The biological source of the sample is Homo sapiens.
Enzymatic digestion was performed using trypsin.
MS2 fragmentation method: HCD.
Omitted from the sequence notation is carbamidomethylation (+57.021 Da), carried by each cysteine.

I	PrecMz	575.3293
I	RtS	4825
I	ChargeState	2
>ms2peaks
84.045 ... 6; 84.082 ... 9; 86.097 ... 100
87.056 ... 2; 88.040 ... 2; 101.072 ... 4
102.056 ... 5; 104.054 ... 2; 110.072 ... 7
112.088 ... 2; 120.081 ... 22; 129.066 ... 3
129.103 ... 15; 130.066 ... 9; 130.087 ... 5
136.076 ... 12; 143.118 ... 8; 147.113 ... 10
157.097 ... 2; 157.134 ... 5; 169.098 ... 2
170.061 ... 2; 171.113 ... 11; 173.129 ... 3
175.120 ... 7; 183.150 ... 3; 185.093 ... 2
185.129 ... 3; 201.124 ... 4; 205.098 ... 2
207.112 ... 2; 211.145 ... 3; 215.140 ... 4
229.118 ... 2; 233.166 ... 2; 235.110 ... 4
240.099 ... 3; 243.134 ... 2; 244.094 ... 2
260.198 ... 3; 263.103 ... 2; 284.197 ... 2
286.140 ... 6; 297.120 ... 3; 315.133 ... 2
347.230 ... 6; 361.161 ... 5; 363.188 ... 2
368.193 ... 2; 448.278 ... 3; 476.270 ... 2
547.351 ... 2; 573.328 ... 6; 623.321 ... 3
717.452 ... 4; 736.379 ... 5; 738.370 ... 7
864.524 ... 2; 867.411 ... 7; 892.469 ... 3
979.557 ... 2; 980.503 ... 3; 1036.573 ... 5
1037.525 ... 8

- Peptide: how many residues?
  The peptide is 11 residues long.

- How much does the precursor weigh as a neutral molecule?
  The m/z less the proton mass (1.00728), all multiplied by 2, is 1148.644 Da.

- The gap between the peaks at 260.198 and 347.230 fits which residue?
  Peak-to-peak difference 87.032; matches serine (S), residue mass 87.032.

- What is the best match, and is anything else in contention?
  IGDFGLVTSLK (99%)

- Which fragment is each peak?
  imm K-NH3	84.082
imm L/I	86.097
imm D	88.040
imm F	120.081
y1-H2O	129.103
y1-NH3	130.087
a2	143.118
y1	147.113
b2	171.113
internal VT-CO	173.129
internal VT	201.124
internal FG	205.098
internal DF-CO	235.110
y2	260.198
internal DF	263.103
b3	286.140
y3	347.230
y4	448.278
y5	547.351
y7	717.452
y8	864.524
y9	979.557
y10	1036.573
Probably co-isolated: LGLEDFESLK/2 at m/z 575.80, with b3 284.197, y4 476.270, y6 738.370, y7 867.411, y9 1037.525